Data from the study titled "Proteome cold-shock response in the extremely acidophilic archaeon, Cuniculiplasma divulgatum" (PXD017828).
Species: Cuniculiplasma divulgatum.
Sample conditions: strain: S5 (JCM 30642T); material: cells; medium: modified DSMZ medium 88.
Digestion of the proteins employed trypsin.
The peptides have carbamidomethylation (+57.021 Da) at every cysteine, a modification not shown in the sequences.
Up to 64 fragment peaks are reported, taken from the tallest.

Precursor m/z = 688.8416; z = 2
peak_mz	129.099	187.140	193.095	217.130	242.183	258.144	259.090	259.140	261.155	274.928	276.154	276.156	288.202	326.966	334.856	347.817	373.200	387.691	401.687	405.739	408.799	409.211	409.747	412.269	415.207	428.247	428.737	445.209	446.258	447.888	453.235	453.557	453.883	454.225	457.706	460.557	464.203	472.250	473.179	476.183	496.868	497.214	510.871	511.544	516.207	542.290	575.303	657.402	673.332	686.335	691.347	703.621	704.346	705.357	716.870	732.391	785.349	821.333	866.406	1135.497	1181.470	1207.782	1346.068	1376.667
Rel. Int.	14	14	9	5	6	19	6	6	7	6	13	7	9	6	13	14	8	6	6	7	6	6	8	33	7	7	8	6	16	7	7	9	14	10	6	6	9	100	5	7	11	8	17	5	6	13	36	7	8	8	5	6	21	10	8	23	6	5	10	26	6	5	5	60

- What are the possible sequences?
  {"IKGENMEEAVEK": "99%"}

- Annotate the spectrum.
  {"242.183": "b2", "258.144": "y2-H2O", "276.156": "y2", "401.687": "b7^2+", "428.247": "b4", "446.258": "y4", "457.706": "b8-NH3^2+", "542.290": "b5", "575.303": "y5", "673.332": "b6", "686.335": "y6-H2O", "704.346": "y6", "785.349": "b7-NH3", "1135.497": "y10", "1376.667": "parent"}